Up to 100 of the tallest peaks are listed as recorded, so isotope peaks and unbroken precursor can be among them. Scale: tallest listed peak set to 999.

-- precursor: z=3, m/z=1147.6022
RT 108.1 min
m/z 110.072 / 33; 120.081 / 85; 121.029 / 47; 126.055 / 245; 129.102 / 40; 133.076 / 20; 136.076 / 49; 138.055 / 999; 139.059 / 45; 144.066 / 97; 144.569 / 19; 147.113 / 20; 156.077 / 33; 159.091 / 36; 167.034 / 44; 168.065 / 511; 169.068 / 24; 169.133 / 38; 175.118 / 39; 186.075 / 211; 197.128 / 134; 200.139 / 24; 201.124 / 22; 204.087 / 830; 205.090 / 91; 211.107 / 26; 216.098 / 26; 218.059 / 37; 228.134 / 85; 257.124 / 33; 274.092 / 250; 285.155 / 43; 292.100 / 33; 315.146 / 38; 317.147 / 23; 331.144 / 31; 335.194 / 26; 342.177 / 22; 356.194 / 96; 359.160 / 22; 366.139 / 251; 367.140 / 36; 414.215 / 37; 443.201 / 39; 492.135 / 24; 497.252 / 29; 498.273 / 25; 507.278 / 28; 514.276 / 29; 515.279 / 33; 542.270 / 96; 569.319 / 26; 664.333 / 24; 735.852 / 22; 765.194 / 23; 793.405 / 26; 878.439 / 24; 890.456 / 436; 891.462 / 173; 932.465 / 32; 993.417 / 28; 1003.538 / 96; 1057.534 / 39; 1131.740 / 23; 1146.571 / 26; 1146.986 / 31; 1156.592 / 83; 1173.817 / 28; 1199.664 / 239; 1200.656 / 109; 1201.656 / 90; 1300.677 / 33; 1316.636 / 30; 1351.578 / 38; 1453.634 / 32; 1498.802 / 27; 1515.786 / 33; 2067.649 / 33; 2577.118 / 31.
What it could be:
- VQGAWPLIDNNYLNVQVTNTPVLPGSAATATSK picked at isotope +1, probability 90%
PTMs: none
Calculated monoisotopic mass: 3438.7783 Da
Matched intensity: 26%
From protein: Repulsive guidance molecule A (RGMA, Q96B86)
Organism: Homo sapiens
Neutral mass: 3439.785 Da (M+1 peak)
Ion assignments:
y1-H2O 129.102
immonium Y 136.076
y1 147.113
immonium W 159.091
a2 200.139
b2-NH3 211.107
GSA internal 216.098
b2 228.134
QGA internal 257.124
b3 285.155
GAW internal 315.146
TNT internal 317.147
y3 335.194
NVQ internal 342.177
b4 356.194
QGAW internal 443.201
y5 507.278
a5 514.276
a5 M+1 515.279
b5 542.270
y9 793.405
y10 890.456
y10 M+1 891.462
y11 1003.538
y13 1199.664
y16-NH3 1498.802
y16 1515.786

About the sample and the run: Species sampled: Homo sapiens. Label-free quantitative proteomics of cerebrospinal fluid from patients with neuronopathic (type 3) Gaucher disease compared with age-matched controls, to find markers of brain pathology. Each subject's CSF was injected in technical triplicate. Experimental condition: material: cerebrospinal fluid; method: label-free nanoLC-MS/MS, Q Exactive DDA Top12. The fragments were produced by HCD.